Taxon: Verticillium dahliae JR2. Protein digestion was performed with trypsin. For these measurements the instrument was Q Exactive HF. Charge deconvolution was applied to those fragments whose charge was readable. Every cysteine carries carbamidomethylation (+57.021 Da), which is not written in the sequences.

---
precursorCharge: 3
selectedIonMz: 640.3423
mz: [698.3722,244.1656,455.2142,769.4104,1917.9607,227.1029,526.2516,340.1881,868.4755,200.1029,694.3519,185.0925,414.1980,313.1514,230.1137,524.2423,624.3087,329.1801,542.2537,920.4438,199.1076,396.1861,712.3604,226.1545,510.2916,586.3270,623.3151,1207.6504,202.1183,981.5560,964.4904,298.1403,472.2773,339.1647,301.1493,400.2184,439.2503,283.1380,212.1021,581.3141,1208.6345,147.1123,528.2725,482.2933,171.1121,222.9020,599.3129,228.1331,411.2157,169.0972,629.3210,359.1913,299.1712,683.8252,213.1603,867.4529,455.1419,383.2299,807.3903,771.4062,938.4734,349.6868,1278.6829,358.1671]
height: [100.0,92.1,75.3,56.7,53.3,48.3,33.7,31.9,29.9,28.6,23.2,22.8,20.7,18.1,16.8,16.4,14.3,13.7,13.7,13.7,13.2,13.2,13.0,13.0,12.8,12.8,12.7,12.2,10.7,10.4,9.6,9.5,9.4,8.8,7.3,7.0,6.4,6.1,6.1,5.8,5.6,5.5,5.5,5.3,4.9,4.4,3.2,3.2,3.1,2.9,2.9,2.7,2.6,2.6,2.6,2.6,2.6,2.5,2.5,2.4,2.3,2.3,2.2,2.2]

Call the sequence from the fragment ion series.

The precursor ion at m/z 640.3423 carries charge 3+, so its neutral mass is 1918.005 Da.

y ions read from the C-terminal end; the starting point is water plus a proton (19.018):
y1 147.1123: +128.0945 = K
y2 244.1656: +97.0533 = P
y3 359.1913: +115.0257 = D
y4 472.2773: +113.0860 = L/I
y6 698.3722: +226.0949 = a gap that could be E + P
y7 769.4104: +71.0382 = A
y8 868.4755: +99.0651 = V
y9 981.5560: +113.0805 = L/I
y11 1207.6504: +226.0944 = a gap that could be E + P
y12 1278.6829: +71.0325 = A
From the final y ion to the full peptide (MH+): 640.33 = an unresolved gap

b series | from N-terminus | start H+ (1.007):
b2 185.0925: +184.0852 = a gap that could be P + S
b3 313.1514: +128.0589 = Q
b4 414.1980: +101.0466 = T
b5 542.2537: +128.0557 = Q
b7 712.3604: +170.1067 = a gap that could be A + V, or G + L/I
b9 938.4734: +226.1130 = a gap that could be E + P

From b 542.2537, y 1278.6829 and the neutral mass: 99.08 = V

From these steps alone: {184.0852}QTQVA{226.1130}LVA{226.0949}LDPK. L stands for leucine or isoleucine, which have the same mass.

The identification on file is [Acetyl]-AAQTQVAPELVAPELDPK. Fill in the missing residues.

- [Acetyl]-AA: calculated 184.085, observed 184.0852
- PE: calculated 226.095, observed 226.1130
- PE: calculated 226.095, observed 226.0949
Calculated mass 1918.005 Da; observed 1918.005 Da.

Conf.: 99%
Interpreted peaks:
- 147.1123: y1 +K
- 244.1656: y2 +P
- 359.1913: y3 +D
- 472.2773: y4 +L
- 698.3722: y6 +PE
- 349.6868: y6++
- 769.4104: y7 +A
- 868.4755: y8 +V
- 981.5560: y9 +L
- 1207.6504: y11 +PE
- 1278.6829: y12 +A
- 185.0925: b2 +[Acetyl]-AA
- 313.1514: b3 +Q
- 414.1980: b4 +T
- 542.2537: b5 +Q
- 712.3604: b7 +VA
- 938.4734: b9 +PE
- 226.1545: y2-H2O
- 228.1331: y4-NH3++
- 396.1861: b4-H2O
- 524.2423: b5-H2O
- 623.3151: b6-H2O
- 624.3087: b6-NH3
- 694.3519: b7-H2O
- 920.4438: b9-H2O
- 169.0972: AP internal
- 171.1121: VA internal
- 199.1076: PE-CO internal
- 200.1029: AQ internal
- 202.1183: QT-CO internal
- 212.1021: QT-H2O internal
- 213.1603: LV internal
- 227.1029: PE internal
- 230.1137: QT internal
- 283.1380: AQT-H2O internal
- 298.1403: APE internal
- 299.1712: QVA internal
- 301.1493: AQT internal
- 329.1801: TQV internal
- 340.1881: PEL internal
- 400.2184: TQVA internal
- 455.2142: PELD internal
- 510.2916: PELVA internal